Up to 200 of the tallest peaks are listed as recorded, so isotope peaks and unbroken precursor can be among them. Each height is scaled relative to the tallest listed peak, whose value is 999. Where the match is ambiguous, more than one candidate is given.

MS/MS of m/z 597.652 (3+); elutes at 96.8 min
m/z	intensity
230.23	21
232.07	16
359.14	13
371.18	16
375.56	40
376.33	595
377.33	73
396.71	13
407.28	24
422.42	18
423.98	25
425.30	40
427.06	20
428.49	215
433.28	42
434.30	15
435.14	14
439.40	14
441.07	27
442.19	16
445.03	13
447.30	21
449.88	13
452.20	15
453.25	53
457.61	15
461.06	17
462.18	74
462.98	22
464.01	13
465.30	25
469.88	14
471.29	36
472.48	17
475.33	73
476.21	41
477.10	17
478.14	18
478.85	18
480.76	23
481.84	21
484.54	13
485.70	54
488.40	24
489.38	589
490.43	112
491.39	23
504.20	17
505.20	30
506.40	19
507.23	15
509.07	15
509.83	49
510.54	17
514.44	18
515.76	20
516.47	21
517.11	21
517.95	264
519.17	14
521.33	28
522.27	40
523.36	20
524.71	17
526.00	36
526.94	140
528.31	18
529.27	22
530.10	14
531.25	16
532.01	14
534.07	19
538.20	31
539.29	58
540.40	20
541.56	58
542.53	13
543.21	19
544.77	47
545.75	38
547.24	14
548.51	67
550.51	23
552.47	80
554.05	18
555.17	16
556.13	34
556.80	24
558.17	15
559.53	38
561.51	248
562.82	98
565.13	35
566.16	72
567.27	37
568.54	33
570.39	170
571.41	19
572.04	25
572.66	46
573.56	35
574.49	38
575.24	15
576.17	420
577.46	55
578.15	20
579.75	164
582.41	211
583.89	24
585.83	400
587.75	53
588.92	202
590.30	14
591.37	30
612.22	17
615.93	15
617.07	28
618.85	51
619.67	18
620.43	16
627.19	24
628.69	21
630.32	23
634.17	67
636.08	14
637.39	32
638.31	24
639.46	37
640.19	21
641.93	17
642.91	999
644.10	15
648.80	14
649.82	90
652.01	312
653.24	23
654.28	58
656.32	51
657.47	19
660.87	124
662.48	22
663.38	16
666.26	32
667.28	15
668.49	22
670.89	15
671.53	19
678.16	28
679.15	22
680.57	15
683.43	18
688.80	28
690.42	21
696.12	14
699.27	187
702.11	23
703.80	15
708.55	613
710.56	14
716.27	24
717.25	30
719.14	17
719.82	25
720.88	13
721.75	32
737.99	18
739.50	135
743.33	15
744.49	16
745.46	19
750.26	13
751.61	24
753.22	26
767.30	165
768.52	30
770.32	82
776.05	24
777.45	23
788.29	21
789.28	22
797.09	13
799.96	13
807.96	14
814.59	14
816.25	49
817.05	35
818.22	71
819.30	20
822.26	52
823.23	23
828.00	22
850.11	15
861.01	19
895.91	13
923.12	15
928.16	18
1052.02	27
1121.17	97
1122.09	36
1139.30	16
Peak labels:
m/z 376.33: y1+
m/z 489.38: y2+
m/z 739.50: y4+
m/z 637.39: b3+
m/z 526.94: b7++
m/z 570.39: b8++
m/z 652.01: b9++
m/z 708.55: b10++
m/z 690.42: b4-H2O+
m/z 517.95: b7-H2O++
m/z 561.51: b8-H2O++
m/z 642.91: b9-H2O++ or y9++
m/z 377.33: y1+ iso1
m/z 490.43: y2+ iso1
Sequence: [TMT6plex]-EFMANTESYLK[TMT6plex], probability 0.99
Modified residues: a TMT 6/10/11-plex tag on the N-terminus and a TMT 6/10/11-plex tag on K11 | Elemental formula: C75[13C]8H129N15[15N]2O24S | Calculated mass: 1789.9326 Da | Backbone bonds with an ion: 5 of 10 | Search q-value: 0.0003 | Measured neutral mass: 1789.934 Da | Residues the ladder does not order: E1-M3, A4-E7

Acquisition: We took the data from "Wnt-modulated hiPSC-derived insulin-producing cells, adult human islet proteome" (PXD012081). The sample was prepared from Homo sapiens. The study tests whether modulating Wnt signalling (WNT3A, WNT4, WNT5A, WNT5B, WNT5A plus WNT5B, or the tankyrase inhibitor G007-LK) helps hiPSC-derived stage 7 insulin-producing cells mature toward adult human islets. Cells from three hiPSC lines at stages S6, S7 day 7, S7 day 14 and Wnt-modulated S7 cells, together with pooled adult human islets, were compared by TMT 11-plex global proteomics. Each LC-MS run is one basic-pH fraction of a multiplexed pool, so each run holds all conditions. Sample details: run type: fraction series; material: hiPSC-derived pancreatic endocrine cells and adult pancreatic islets (mixed in TMT pool); extract: basic pH reversed-phase peptide fraction. For digestion, trypsin was used. Instrument and fragmentation method: Orbitrap Fusion, CID. Fragment m/z values are accurate only to about 0.5.